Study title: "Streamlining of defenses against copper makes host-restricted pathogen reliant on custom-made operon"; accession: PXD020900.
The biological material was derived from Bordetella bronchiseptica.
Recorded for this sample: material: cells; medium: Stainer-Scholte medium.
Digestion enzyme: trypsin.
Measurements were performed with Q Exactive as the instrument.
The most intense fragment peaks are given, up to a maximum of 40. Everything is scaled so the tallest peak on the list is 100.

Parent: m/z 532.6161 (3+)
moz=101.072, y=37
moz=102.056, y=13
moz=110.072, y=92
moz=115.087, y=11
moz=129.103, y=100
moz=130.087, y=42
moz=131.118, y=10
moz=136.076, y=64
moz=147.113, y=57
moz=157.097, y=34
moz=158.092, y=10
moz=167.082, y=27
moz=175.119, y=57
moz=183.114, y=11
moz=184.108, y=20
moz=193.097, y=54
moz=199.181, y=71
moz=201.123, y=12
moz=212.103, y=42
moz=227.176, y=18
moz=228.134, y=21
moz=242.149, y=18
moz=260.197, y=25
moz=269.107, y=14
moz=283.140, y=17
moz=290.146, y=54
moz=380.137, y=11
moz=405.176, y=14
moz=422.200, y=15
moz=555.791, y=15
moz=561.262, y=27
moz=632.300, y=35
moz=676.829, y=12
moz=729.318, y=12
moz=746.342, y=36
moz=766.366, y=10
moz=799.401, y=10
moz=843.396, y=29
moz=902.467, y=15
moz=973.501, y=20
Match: LLQMHANNREEIK (prob. 99%)
PTMs: none
Formula: C67H114N22O21S
Error: +0.9 ppm
Matched intensity: 43%
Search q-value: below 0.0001
From protein: Elongation factor G 1 (fusA1, Q7WRC7)
Taxon: Bordetella bronchiseptica
Order not shown by the fragments: Q3-M4, N7-E11
Ion assignments: 147.11 (y1), 260.20 (y2), 902.47 (y7), 973.50 (y8), 555.79 (y9 2+), 227.18 (b2), 129.10 (y1-H2O), 130.09 (y1-NH3), 676.83 (y11-NH3 2+), 199.18 (a2), 101.07 (Q immonium), 102.06 (E immonium), 110.07 (H immonium)